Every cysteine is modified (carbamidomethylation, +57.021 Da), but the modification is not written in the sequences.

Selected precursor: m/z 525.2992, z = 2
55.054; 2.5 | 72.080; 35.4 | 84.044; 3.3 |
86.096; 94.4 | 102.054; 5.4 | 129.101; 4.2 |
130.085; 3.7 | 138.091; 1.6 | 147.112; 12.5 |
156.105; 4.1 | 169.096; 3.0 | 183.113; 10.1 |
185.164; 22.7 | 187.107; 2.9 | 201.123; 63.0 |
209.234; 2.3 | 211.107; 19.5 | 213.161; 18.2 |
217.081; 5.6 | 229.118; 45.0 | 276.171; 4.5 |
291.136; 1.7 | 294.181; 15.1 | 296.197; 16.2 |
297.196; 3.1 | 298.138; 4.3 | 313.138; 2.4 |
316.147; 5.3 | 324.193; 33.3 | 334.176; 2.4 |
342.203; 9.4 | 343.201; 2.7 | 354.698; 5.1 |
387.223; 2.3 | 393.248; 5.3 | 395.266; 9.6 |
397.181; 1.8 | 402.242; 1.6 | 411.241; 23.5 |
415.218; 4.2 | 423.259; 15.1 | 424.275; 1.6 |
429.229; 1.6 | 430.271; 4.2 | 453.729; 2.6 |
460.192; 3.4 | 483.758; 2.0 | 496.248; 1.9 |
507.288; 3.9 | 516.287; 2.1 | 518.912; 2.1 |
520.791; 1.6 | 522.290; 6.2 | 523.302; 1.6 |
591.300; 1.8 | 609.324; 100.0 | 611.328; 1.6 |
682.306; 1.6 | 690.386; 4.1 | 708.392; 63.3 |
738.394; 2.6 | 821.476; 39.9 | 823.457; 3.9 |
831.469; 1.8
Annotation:
| m/z | ion |
|---|---|
| 147.112 | y1 |
| 294.181 | y2 |
| 393.248 | y3 |
| 522.290 | y4 |
| 609.324 | y5 |
| 708.392 | y6 |
| 354.698 | y6^2+ |
| 821.476 | y7 |
| 411.241 | y7^2+ |
| 229.118 | b2 |
| 342.203 | b3 |
| 129.101 | y1-H2O |
| 130.085 | y1-NH3 |
| 276.171 | y2-H2O |
| 690.386 | y6-H2O |
| 402.242 | y7-H2O^2+ |
| 211.107 | b2-H2O |
| 324.193 | b3-H2O |
| 423.259 | b4-H2O |
| 738.394 | b7-H2O |
| 102.054 | a1 |
| 201.123 | a2 |
| 516.287 | parent-H2O^2+ |
| 169.096 | int. VS-H2O |
| 185.164 | int. VI-CO |
| 187.107 | int. VS |
| 213.161 | int. VI |
| 217.081 | int. SE |
| 298.138 | int. VSE-H2O |
| 316.147 | int. VSE |
| 415.218 | int. VSEV |
| 72.080 | immonium V |
| 84.044 | immonium E-H2O |
| 86.096 | immonium L/I |
Shortlist:
#1 EVIVSEVFK - 99%
Molecular formula: C49H80N10O15 | Precursor mass error: +3.2 ppm | Explained intensity: 87% | Bond coverage: 7 of 8 | From protein: ABC transporter substrate-binding protein (dppA, I3R0P6) | Location: 372-380 | Order not fixed by the main ion series: E1-V2

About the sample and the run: Biological source: Haloferax mediterranei ATCC 33500. Sample conditions: strain: R-4 (ATCC 33500); material: membrane fraction (detergent micelles); genotype: wild type; treatment: anaerobic with 50 mM nitrate (denitrifying); time: 6 days anaerobic incubation; medium: 20% salt water with 0.5% yeast extract; extract: Triton X-100 solubilised membrane proteins; method: reversed-phase peptide LC, positive ESI QTOF, Auto MS/MS. Digestion: trypsin. Acquired with CID fragmentation.